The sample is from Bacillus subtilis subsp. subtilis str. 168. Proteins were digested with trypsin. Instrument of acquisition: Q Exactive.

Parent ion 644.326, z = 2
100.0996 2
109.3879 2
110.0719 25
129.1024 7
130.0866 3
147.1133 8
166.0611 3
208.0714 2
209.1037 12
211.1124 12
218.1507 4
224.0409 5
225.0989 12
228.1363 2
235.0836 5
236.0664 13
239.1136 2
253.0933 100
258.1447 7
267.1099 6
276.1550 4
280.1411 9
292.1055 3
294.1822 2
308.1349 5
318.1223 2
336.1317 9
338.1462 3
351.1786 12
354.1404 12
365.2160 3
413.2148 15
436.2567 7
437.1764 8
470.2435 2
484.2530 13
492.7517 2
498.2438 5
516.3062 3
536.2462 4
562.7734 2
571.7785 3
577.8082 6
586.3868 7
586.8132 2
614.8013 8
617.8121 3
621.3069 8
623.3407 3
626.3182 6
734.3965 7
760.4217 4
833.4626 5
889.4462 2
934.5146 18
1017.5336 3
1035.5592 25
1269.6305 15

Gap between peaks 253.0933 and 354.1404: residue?
For a gap of 101.0471, the match is threonine (T), with residue mass 101.0477.

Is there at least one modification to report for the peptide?
No, there is none to report.

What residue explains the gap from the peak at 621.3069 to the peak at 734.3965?
The spacing comes out at 113.0896. That corresponds to leucine or isoleucine (L/I), residue mass 113.0841.

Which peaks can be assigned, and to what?
147.11 [y1] | 276.16 [y2] | 413.21 [y3] | 484.25 [y4] | 621.31 [y5] | 734.40 [y6] | 833.46 [y7] | 934.51 [y8] | 1035.56 [y9] | 586.81 [y10(2+)] | 253.09 [b2] | 354.14 [b3] | 129.10 [y1-18] | 130.09 [y1-17] | 258.14 [y2-18] | 577.81 [y10-18(2+)] | 235.08 [b2-18] | 336.13 [b3-18] | 437.18 [b4-18] | 536.25 [b5-18] | 225.10 [a2] | 209.10 [internal-HA] | 239.11 [internal-HT] | 267.11 [internal-HE] | 338.15 [internal-AHE] | 110.07 [H immonium]

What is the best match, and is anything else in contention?
DHTTVIHAHEK - 0.99

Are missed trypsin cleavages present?
Zero missed sites.

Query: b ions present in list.
b2 and b3.

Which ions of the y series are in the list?
y1, y2, y3, y4, y5, y6, y7, y8, y9 and y10.

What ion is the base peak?
m/z 253.0933, ion b2, the first 2 residues (DH), charge 1+.